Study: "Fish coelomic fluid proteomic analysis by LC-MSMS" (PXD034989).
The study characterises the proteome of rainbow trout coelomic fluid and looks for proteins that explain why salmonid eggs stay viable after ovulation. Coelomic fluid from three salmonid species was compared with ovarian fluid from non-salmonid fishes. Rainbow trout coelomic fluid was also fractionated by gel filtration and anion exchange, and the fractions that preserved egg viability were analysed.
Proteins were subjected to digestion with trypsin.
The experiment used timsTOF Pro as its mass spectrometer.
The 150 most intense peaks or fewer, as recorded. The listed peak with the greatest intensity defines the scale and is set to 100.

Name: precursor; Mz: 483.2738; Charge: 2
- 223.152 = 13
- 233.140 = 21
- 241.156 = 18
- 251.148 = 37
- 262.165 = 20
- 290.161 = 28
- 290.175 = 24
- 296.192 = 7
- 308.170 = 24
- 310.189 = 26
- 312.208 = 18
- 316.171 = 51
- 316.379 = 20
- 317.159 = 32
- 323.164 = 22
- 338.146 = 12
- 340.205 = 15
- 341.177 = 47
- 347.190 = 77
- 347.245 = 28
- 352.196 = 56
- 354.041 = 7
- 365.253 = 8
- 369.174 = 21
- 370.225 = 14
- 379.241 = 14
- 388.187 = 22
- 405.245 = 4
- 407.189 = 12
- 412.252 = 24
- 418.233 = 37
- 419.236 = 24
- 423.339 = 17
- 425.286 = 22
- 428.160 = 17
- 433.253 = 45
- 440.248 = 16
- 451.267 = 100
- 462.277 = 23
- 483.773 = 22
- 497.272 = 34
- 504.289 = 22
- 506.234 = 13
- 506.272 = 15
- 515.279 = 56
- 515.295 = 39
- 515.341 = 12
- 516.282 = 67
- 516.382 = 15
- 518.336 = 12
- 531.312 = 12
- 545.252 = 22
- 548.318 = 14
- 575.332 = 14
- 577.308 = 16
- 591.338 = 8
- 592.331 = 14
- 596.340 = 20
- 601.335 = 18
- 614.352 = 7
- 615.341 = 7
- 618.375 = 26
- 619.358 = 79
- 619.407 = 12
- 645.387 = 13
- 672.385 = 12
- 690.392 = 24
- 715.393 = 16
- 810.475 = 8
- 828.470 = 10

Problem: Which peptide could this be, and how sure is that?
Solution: HLTVPAAEK
Assignment confidence: high

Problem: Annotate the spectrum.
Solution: 347.190 (y3); 418.233 (y4); 515.279 (y5); 614.352 (y6); 715.393 (y7); 828.470 (y8); 251.148 (b2); 352.196 (b3); 451.267 (b4); 548.318 (b5); 619.358 (b6); 690.392 (b7); 497.272 (y5-H2O); 596.340 (y6-H2O); 810.475 (y8-H2O); 233.140 (b2-H2O); 433.253 (b4-H2O); 601.335 (b6-H2O); 672.385 (b7-H2O); 223.152 (a2); 369.174 (int. PAAE)